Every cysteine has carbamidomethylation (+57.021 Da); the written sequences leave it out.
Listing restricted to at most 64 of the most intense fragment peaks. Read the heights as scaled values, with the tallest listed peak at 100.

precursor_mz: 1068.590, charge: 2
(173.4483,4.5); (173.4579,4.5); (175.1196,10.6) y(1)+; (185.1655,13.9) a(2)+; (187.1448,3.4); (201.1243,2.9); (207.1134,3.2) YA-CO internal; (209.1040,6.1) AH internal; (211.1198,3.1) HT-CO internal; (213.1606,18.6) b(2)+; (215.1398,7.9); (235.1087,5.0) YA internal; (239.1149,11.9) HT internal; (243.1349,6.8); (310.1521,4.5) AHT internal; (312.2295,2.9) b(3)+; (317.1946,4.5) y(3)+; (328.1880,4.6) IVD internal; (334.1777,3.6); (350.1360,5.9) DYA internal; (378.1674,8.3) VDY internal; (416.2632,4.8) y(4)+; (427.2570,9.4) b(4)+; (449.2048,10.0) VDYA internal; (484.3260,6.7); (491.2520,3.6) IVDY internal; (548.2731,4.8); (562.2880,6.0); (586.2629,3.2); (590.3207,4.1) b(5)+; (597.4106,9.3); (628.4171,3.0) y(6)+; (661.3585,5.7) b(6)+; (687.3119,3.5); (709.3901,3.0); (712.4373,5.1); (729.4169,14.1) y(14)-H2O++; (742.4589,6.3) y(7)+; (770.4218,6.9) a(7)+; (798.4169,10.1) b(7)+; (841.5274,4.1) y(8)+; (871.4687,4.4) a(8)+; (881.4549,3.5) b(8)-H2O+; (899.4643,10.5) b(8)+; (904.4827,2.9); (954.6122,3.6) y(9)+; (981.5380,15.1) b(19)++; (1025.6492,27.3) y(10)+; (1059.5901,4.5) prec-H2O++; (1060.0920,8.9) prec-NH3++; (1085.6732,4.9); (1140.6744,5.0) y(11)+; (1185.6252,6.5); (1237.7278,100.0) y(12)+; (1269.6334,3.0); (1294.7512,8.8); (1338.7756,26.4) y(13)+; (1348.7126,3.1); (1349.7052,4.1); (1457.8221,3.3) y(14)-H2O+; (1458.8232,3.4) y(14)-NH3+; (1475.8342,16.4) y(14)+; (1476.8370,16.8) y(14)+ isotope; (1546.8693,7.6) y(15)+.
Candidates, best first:
- VIVDYAHTPDALVNVIVAAR (probable, 90%)
Modifications: none
Chemical formula: C97H158N26O28
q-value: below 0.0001
Taxon: Fusobacterium nucleatum
Precursor neutral mass: 2135.165 Da
Residues the ladder does not order: V1-I2, V15-I16

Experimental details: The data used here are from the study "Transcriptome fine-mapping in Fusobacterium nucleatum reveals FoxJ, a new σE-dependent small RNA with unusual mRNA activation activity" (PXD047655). The material is from Fusobacterium nucleatum subsp. nucleatum ATCC 23726. Protease used: trypsin. Acquired on Orbitrap Fusion with HCD.